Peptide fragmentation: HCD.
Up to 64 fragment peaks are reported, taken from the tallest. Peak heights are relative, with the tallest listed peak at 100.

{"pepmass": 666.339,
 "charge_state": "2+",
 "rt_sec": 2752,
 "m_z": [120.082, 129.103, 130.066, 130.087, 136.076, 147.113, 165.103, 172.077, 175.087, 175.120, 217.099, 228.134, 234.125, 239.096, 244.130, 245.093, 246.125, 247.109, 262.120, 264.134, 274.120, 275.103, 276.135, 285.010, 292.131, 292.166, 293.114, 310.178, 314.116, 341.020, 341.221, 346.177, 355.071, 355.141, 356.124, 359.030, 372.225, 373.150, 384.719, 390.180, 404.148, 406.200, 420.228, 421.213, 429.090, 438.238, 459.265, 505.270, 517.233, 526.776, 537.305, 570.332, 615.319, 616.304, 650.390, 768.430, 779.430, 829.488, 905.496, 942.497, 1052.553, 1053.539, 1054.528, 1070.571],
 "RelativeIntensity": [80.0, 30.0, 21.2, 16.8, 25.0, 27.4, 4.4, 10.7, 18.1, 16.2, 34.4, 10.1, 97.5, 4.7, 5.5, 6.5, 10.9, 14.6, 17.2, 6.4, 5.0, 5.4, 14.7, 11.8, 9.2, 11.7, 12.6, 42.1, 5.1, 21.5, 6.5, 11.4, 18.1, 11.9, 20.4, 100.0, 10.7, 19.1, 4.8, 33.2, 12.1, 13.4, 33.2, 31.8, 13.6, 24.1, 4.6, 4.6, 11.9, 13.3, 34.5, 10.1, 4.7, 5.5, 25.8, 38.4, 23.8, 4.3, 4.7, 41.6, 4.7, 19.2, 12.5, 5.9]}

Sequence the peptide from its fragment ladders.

Precursor m/z = 666.339, charge = 2+, neutral mass = 1330.663 Da.

From a start of water plus a proton (19.018), the y ions read from the C-terminal end:
y1 147.113: +128.095 = K
y2 310.178: +163.065 = Y
y3 438.238: +128.060 = Q
y4 537.305: +99.067 = V
y5 650.390: +113.085 = L/I
y6 779.430: +129.040 = E
y7 942.497: +163.067 = Y
From the last y ion to the whole peptide (MH+): 389.17 = a gap (residues unknown)

Series: b; read from: N-terminus; start: a proton (1.007):
b2 262.120: +261.113 = a gap that fits F + N (order open)
b3 390.180: +128.060 = Q

Result: <gap 261.113>QYELVQYK, incomplete where a mass is shown. Each L may be isoleucine.

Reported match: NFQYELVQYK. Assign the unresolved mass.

261.113: NF, 261.111 by calculation
Its calculated mass is 1330.656 Da, and the precursor gives 1330.663.

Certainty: secure
Ions assigned: 120.082 immonium F, 129.103 y1-H2O+, 130.087 y1-NH3+, 136.076 immonium Y, 147.113 y1+, 228.134 internal VQ, 234.125 a2+, 245.093 b2-NH3+, 262.120 b2+, 264.134 internal QY-CO, 275.103 internal YE-H2O, 276.135 internal FQ, 292.131 internal QY, 292.166 y2-H2O+, 293.114 internal YE, 310.178 y2+, 341.221 internal LVQ, 373.150 b3-NH3+, 390.180 b3+, 406.200 internal YEL, 420.228 y3-H2O+, 421.213 y3-NH3+, 438.238 y3+, 505.270 internal YELV, 526.776 y8-H2O++, 537.305 y4+, 650.390 y5+, 779.430 y6+, 942.497 y7+, 1052.553 y8-H2O+, 1053.539 y8-NH3+